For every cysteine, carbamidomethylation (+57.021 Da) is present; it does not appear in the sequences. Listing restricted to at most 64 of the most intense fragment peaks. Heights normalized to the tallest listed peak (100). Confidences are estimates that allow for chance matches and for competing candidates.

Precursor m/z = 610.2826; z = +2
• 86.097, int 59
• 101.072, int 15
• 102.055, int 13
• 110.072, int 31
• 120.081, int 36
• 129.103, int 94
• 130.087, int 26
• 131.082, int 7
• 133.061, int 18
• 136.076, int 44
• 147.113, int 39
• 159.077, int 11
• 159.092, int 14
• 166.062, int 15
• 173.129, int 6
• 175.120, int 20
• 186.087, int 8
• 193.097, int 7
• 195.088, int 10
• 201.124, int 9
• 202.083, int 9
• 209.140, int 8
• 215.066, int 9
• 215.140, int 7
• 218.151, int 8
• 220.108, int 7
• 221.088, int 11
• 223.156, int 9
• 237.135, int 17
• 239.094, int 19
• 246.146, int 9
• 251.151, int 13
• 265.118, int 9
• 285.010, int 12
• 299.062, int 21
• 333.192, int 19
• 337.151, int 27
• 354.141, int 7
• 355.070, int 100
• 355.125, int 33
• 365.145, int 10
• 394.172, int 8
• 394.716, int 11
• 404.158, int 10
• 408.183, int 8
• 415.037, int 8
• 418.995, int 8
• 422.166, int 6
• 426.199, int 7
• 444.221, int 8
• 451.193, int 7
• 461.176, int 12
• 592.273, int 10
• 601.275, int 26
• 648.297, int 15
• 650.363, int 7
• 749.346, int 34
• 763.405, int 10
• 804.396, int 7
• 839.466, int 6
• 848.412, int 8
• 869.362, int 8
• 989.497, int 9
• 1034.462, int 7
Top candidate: QGADVTADEWK, 99%
From protein: Uncharacterized protein (Esi_0056_0015, D8LPW5) | Location: 153-163 | Observed mass: 1218.551 Da
Assigned peaks:
• 86.097, int 59 ?
• 101.072, int 15 a(1)
• 102.055, int 13 Imm-E
• 110.072, int 31 ?
• 120.081, int 36 ?
• 129.103, int 94 y(1)-H2O
• 130.087, int 26 y(1)-NH3
• 131.082, int 7 ?
• 133.061, int 18 ?
• 136.076, int 44 ?
• 147.113, int 39 y(1)
• 159.077, int 11 ?
• 159.092, int 14 Imm-W
• 166.062, int 15 ?
• 173.129, int 6 ?
• 175.120, int 20 ?
• 186.087, int 8 b(2)
• 193.097, int 7 ?
• 195.088, int 10 ?
• 201.124, int 9 ?
• 202.083, int 9 ?
• 209.140, int 8 ?
• 215.066, int 9 ?
• 215.140, int 7 ?
• 218.151, int 8 ?
• 220.108, int 7 ?
• 221.088, int 11 ?
• 223.156, int 9 ?
• 237.135, int 17 ?
• 239.094, int 19 ?
• 246.146, int 9 ?
• 251.151, int 13 ?
• 265.118, int 9 ?
• 285.010, int 12 ?
• 299.062, int 21 ?
• 333.192, int 19 y(2)
• 337.151, int 27 ?
• 354.141, int 7 b(4)-H2O
• 355.070, int 100 ?
• 355.125, int 33 b(4)-NH3
• 365.145, int 10 ?
• 394.172, int 8 ?
• 394.716, int 11 ?
• 404.158, int 10 ?
• 408.183, int 8 ?
• 415.037, int 8 ?
• 418.995, int 8 ?
• 422.166, int 6 ?
• 426.199, int 7 ?
• 444.221, int 8 y(3)-H2O
• 451.193, int 7 ?
• 461.176, int 12 ?
• 592.273, int 10 ?
• 601.275, int 26 p-H2O++
• 648.297, int 15 y(5)
• 650.363, int 7 ?
• 749.346, int 34 y(6)
• 763.405, int 10 ?
• 804.396, int 7 ?
• 839.466, int 6 ?
• 848.412, int 8 y(7)
• 869.362, int 8 b(9)-H2O
• 989.497, int 9 ?
• 1034.462, int 7 y(9)

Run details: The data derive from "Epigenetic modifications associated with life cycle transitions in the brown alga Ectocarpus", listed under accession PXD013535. Origin (species): Ectocarpus siliculosus. Proteins were cut into peptides with trypsin. Fragmentation: HCD; instrument: Q Exactive HF-X.